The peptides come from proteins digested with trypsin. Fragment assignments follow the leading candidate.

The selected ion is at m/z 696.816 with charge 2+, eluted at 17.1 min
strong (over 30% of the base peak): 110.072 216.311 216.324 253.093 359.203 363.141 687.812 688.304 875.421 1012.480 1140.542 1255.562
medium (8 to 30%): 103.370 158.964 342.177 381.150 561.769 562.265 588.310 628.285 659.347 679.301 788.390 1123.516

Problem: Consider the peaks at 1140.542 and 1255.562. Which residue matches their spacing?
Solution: They sit 115.020 apart, and that matches aspartate (D) (residue mass 115.027).

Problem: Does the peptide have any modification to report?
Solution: No reportable modification.

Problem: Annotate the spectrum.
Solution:
359.203: y3 +PSR
588.310: y5 +TQ
659.347: y6 +A
788.390: y7 +E
875.421: y8 +S
1012.480: y9 +H
1140.542: y10 +Q
1255.562: y11 +D
628.285: y11++
253.093: b2 +HD
381.150: b3 +Q
342.177: y3-NH3
1123.516: y10-NH3
561.769: y10-H2O++
562.265: y10-NH3++
363.141: b3-H2O
687.812: prec-H2O++
688.304: prec-NH3++
110.072: imm. H

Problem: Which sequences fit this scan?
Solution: HDQHSEATQPSR
Probability correct: 99%

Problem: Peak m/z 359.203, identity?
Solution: m/z 359.203 is labelled y3, which refers to the last 3 residues (PSR), charge 1+.

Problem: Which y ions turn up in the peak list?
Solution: y3, y5, y6, y7, y8, y9, y10 and y11.

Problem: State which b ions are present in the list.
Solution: b2 and b3.

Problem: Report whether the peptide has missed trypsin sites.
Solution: No, none.